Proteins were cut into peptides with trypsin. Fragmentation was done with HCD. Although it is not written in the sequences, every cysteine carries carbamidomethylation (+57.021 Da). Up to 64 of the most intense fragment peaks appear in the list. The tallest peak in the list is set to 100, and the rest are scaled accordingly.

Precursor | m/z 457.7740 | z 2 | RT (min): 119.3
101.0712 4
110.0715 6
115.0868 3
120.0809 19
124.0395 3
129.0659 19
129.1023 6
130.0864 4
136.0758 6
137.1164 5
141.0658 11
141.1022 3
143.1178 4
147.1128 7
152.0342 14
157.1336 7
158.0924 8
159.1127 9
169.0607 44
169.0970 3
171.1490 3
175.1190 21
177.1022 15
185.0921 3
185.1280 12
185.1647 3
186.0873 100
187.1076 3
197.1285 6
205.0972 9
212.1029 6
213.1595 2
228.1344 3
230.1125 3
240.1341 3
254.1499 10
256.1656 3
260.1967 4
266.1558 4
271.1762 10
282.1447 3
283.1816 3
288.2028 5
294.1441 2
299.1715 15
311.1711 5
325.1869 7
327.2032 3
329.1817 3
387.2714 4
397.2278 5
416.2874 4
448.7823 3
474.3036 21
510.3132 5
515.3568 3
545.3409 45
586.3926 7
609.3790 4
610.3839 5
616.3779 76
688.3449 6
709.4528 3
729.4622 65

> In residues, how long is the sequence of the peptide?
Residue count: 9.

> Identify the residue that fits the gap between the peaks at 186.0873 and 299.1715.
The gap comes to 113.0842. The residue that fits is leucine or isoleucine (L/I), residue mass 113.0841.

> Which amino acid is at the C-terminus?
Arginine, written R.

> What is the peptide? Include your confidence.
GQLAASVLR, 99%

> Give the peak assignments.
- 175.1190: y1
- 288.2028: y2
- 387.2714: y3
- 474.3036: y4
- 545.3409: y5
- 616.3779: y6
- 729.4622: y7
- 186.0873: b2
- 299.1715: b3
- 169.0607: b2-NH3
- 282.1447: b3-NH3
- 158.0924: a2
- 271.1762: a3
- 157.1336: int. LA-CO
- 159.1127: int. SV-CO
- 169.0970: int. SV-H2O
- 185.1280: int. LA
- 185.1647: int. VL-CO
- 187.1076: int. SV
- 212.1029: int. AAS-H2O
- 213.1595: int. VL
- 230.1125: int. AAS
- 256.1656: int. LAA
- 329.1817: int. AASV
- 101.0712: imm Q

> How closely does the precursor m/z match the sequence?
The m/z calculates to 457.7745, so the error is -1.2 ppm.